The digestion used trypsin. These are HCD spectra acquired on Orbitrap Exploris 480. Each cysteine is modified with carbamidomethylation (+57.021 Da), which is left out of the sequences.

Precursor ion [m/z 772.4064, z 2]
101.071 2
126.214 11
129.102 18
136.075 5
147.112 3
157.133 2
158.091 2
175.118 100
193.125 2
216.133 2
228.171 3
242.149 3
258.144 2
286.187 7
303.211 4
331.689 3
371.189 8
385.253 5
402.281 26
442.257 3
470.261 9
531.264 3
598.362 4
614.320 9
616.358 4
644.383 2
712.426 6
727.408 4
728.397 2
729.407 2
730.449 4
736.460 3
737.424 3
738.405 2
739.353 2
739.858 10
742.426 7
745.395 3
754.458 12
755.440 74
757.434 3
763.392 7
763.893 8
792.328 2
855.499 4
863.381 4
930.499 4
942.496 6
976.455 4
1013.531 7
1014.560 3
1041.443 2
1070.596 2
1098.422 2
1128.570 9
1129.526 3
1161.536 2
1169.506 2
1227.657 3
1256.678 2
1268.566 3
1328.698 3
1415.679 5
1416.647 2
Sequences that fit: {"KSTVDASQLPNVER": 0.99}
Elemental formula: C64H110N20O24 | Precursor error: -1.3 ppm | Explained intensity: 35% | Bonds covered: 7 of 13 | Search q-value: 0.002 | Neutral mass: 1542.798 Da | Peptide ends: one end was not made by the enzyme | Stretches of unproven order: K1-S2, T3-V4, S7-Q8, P10-E13
Ions assigned:
- 175.118: y1
- 614.320: y5
- 1128.570: y10
- 763.893: precursor-NH3^2
- 763.392: precursor-H2O^2
- 1013.531: y9
- 942.496: y8
- 727.408: y6
- 930.499: b9
- 1328.698: y12
- 101.071: imm. Q
- 216.133: b2
- 158.091: y1-NH3